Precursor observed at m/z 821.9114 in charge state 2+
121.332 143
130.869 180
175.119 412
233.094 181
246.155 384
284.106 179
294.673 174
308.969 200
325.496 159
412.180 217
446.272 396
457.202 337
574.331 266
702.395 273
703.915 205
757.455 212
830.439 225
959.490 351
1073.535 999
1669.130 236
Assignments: y1 (175.119) | y2 (246.155) | y4 (446.272) | y5 (574.331) | y6 (702.395) | y7 (830.439) | y8 (959.490) | y9 (1073.535) | b4 (457.202)
Peptide call: IDNNLNEQQQSLAR [0.99]
Mods: none
Molecular formula: C66H111N23O26
Error: +0.7 ppm
Matched intensity: 64%
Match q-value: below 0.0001

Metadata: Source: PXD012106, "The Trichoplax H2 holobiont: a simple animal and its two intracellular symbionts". The sample comes from Trichoplax sp. H2. Conditions of this sample: material: whole animals. Cleavage enzyme: trypsin. Instrument: Q Exactive (fragmentation by HCD).